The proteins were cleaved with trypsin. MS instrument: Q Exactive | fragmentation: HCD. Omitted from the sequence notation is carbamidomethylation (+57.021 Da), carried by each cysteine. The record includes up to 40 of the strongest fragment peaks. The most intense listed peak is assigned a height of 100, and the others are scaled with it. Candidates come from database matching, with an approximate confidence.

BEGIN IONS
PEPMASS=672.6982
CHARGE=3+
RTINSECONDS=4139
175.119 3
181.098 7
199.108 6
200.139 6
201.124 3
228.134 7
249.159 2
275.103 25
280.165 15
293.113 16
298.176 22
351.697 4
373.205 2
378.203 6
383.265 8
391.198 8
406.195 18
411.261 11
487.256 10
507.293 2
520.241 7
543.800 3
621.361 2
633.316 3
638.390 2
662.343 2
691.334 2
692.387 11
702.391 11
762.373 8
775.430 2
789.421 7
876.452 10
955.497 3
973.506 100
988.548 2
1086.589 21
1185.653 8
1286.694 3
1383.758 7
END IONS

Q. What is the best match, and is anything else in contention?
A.
#1 (ac)-SYINLPTVLPSSPSK(gg)TR, 99%

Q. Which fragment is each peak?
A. y(1) (175.12), internal PT-18 (181.10), internal PT (199.11), internal IN-28 (200.14), internal TV (201.12), internal IN (228.13), b(2)-18 (275.10), internal PTV-18 (280.17), b(2) (293.11), internal PTV (298.18), y(5)^2 (351.70), a(3) (378.20), internal YIN (391.20), b(3) (406.20), internal LPTV (411.26), y(8)^2 (487.26), b(4) (520.24), y(9)^2 (543.80), b(5) (633.32), y(12)^2 (692.39), y(5) (702.39), y(6) (789.42), y(7) (876.45), y(8)-18 (955.50), y(8) (973.51), y(9) (1086.59), y(10) (1185.65), y(11) (1286.69), y(12) (1383.76)

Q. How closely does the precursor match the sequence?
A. By calculation the m/z is 672.6969, which means an error of +2.0 ppm.